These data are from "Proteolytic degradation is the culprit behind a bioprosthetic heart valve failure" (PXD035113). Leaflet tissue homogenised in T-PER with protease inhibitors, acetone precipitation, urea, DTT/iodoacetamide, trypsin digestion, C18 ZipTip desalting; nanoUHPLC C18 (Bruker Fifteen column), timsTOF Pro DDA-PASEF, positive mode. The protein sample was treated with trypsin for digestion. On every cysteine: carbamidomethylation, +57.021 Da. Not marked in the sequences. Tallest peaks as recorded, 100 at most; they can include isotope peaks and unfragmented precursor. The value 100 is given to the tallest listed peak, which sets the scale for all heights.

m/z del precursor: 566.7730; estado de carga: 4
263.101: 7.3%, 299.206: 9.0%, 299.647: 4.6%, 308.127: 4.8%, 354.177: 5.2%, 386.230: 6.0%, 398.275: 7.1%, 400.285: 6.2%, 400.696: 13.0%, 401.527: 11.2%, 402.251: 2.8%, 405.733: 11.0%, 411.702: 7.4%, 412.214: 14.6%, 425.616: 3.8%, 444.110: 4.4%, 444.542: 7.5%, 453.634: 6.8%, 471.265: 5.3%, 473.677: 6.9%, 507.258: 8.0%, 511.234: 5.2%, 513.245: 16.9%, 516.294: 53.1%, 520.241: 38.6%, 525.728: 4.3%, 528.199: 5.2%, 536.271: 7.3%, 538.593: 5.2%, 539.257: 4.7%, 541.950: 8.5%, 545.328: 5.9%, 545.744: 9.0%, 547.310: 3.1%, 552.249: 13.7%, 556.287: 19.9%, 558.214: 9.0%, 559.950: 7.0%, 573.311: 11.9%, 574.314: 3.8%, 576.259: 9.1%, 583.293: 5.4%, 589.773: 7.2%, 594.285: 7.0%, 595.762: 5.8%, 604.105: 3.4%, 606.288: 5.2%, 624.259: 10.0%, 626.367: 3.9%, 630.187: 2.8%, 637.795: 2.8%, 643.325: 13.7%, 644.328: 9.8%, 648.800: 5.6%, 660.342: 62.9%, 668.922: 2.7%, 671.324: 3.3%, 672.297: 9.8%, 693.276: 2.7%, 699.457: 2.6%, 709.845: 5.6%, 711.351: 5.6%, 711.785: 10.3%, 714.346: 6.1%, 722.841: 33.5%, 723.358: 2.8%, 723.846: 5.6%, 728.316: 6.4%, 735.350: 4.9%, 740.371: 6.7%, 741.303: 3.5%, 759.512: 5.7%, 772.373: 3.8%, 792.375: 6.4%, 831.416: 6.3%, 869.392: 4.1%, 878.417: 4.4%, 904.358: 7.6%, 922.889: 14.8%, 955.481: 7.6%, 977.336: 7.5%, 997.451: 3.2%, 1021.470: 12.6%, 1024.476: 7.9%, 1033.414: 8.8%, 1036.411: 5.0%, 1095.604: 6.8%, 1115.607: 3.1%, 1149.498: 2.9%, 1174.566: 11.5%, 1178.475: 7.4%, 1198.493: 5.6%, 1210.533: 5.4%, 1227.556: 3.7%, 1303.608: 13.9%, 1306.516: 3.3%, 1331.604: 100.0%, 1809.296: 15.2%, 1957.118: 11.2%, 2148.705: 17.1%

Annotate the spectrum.
b(11)	1331.604
y(6)	660.342
y(4)	516.294
b(12)^2	722.841
y(5)-NH3	556.287
b(16)-H2O^2	922.889
a(11)	1303.608
y(6)-NH3	643.325
b(9)-H2O	1021.470
y(5)	573.311
b(10)^3	401.527
y(6)-NH3 13C	644.328
b(3)	299.206
b(11)^3	444.542
b(4)	398.275
b(12)-NH3^2	714.346
y(5) 13C	574.314
y(3)	402.251

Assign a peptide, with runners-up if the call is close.
IGKVDCTQHYELCSGNQVR
Conf.: highly likely
Next best: n/a

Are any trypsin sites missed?
1 missed: after K3.

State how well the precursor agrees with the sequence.
The m/z should be 566.7691 in theory, so the error is +6.8 ppm.

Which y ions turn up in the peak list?
y3, y4, y5 and y6.